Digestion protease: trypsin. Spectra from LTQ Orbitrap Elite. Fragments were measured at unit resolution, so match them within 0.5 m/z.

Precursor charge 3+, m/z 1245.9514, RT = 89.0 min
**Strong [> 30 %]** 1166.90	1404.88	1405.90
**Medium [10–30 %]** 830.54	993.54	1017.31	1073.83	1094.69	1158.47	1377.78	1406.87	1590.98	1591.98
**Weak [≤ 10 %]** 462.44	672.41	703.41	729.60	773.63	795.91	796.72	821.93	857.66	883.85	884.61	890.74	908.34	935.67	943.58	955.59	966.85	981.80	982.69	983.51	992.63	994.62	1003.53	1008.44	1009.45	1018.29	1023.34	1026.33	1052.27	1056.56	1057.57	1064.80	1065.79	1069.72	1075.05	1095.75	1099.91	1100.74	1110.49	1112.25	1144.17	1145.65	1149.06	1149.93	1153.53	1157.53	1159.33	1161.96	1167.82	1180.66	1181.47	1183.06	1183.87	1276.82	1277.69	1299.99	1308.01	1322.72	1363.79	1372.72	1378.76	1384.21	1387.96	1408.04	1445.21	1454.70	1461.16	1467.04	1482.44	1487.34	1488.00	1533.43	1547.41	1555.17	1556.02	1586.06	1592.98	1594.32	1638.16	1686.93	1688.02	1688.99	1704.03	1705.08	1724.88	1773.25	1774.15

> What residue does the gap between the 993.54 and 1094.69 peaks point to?
Observed 101.15, residue mass 101.05, matched to threonine (T).

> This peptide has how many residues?
33 residues in total.

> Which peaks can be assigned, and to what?
462.44  y4
672.41  y6
773.63  y7
830.54  y8
993.54  y9
1094.69  y10
1404.88  y13
1590.98  y14
1704.03  y15
1377.78  b12
943.58  b17++
1017.31  b18++
1073.83  b19++
1166.90  b20++
1482.44  b26++
1724.88  b31++
994.62  y9 M+1
1095.75  y10 M+1
1378.76  b12 M+1
1405.90  y13 M+1
1591.98  y14 M+1
1705.08  y15 M+1

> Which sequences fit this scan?
TPSSLSHNC(cam)FMDPLVQAFLWPNVTYGTPISSLR
Certainty: firm, 99%
Other candidates: none close

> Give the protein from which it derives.
Choline dehydrogenase, putative (Tb10.70.7840, Q38CJ1), residues 305 to 337.

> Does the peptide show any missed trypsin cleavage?
It has none.